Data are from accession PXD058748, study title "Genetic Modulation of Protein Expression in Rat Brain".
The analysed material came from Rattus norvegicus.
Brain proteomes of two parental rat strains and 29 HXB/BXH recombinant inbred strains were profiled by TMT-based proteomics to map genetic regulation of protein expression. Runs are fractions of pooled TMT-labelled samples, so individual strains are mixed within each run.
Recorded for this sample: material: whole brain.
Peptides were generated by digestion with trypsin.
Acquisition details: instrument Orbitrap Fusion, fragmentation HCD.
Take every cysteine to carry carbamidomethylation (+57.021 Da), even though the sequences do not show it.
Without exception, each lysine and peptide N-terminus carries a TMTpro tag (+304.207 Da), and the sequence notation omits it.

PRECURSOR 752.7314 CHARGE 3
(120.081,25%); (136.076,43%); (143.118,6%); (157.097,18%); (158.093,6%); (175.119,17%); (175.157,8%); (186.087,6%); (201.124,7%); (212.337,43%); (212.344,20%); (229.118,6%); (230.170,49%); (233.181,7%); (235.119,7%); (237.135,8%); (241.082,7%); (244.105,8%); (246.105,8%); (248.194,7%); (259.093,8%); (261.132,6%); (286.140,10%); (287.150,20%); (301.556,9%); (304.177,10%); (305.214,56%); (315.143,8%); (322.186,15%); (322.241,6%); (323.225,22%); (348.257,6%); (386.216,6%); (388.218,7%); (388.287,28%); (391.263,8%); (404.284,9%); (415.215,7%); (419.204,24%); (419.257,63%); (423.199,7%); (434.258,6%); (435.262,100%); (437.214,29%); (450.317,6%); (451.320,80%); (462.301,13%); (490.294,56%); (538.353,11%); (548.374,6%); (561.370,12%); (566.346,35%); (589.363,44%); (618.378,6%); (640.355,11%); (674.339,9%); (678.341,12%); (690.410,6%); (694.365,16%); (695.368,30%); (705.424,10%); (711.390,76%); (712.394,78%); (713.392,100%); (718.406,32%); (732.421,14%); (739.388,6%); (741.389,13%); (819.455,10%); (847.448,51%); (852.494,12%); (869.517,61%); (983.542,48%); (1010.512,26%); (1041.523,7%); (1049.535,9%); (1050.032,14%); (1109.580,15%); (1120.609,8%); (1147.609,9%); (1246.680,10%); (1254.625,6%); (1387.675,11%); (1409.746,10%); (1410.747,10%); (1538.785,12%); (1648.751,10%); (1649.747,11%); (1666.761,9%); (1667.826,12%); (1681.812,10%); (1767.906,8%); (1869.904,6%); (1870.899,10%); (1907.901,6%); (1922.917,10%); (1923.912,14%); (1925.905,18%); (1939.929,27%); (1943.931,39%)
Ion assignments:
y1 +K: 451.320
y2 +D: 566.346
y4 +FR: 869.517
y4^2: 435.262
y6 +YD: 1147.609
y7 +V: 1246.680
y8 +Y: 1409.746
y9 +E: 1538.785
y10 +E: 1667.826
b1 +N: 419.257
b2 +A: 490.294
b3 +V: 589.363
b4 +E: 718.406
b5 +E: 847.448
b6 +Y: 1010.512
b7 +V: 1109.580
b9 +YD: 1387.675
y3-NH3: 705.424
y4-NH3: 852.494
b8-H2O: 1254.625
a1: 391.263
a2: 462.301
a3: 561.370
a4: 690.410
a5: 819.455
internal DFR: 419.204
imm. F: 120.081
imm. Y: 136.076
intact tag: 305.214
y8 iso1: 1410.747
Ranking:
#1 NAVEEYVYDFRDK - very high
Modifications: only the fixed ones | Calculated monoisotopic mass: 2255.1719 Da | Share of listed intensity explained: 44% | Bond coverage: 10 of 12 | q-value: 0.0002 | Protein: Heat shock 70 kDa protein 4L (Hspa4l, F7F2F3) | Location: 801-813 | Species: Rattus norvegicus | Precursor neutral mass: 2255.172 Da | Residues the ladder does not order: Y8-D9, F10-R11